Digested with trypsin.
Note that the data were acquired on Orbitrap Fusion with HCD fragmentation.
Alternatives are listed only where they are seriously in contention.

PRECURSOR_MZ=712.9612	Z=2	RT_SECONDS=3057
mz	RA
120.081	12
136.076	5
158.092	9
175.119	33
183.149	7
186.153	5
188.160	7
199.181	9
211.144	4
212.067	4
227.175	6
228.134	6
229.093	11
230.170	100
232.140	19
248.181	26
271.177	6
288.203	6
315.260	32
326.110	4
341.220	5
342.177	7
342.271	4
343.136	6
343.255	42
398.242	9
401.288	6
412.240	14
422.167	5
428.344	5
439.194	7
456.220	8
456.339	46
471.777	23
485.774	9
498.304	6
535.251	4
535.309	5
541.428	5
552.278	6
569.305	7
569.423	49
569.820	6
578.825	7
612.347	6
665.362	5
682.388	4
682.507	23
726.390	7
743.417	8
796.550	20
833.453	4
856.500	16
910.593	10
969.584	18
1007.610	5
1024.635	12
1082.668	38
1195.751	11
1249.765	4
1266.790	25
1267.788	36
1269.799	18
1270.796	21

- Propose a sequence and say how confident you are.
  [TMT6plex]-ILILNNNLLR (99%)

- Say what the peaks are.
  230.170 = cleaved tag | 569.423 = b3 | 456.339 = b2 | 343.255 = b1 | 1082.668 = y9 | 175.119 = y1 | 315.260 = a1 | 682.507 = b4 | 796.550 = b5 | 969.584 = y8 | 856.500 = y7 | 1024.635 = b7 | 229.093 = int(NN) | 910.593 = b6 | 199.181 = int(LI-CO) | 158.092 = y1-NH3 | 456.220 = int(LNNN) | 743.417 = y6 | 342.177 = int(LNN) | 726.390 = y6-NH3 | 498.304 = y4-NH3 | 288.203 = y2 | 227.175 = int(LI) | 228.134 = int(LN) | 612.347 = y5-NH3 | 401.288 = y3 | 271.177 = y2-NH3 | 343.136 = int(NNN) | 541.428 = a3 | 341.220 = int(ILN) | 1007.610 = b7-NH3 | 428.344 = a2

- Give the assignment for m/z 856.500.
  Ion: y7. m/z: 856.500. Corresponds to the last 7 residues (LNNNLLR), charge 1+.